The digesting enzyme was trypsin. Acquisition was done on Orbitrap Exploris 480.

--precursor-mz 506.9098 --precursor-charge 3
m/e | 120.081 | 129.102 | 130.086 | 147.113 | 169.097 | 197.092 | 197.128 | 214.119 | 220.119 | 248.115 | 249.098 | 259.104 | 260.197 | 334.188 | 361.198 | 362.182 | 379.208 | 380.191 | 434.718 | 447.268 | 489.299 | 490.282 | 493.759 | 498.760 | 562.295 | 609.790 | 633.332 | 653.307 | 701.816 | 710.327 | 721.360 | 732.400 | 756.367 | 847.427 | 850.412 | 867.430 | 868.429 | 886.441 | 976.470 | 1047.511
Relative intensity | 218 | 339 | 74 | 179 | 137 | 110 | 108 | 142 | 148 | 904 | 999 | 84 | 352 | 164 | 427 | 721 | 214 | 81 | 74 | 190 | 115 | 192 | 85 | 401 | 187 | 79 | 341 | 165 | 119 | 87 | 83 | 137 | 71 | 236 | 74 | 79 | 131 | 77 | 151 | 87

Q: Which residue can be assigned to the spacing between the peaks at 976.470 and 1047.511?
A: The step is 71.041; alanine (A) has residue mass 71.037 and matches it.

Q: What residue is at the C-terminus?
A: K, lysine.

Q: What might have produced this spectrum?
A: {"VNSGNAEDVADSGRK": "99%"}

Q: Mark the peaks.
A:
129.10 y1-H2O
130.09 y1-NH3
147.11 y1
197.09 b2-NH3
214.12 b2
259.10 int(NSG)
447.27 y4
562.30 y5
609.79 y12++
633.33 y6
653.31 y13++
701.82 y14-NH3++
710.33 y14++
732.40 y7
847.43 y8
976.47 y9
1047.51 y10

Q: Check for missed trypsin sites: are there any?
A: The count is 1, after R14.

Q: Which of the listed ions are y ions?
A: y1, y4, y5, y6, y7, y8, y9, y10, y12, y13 and y14.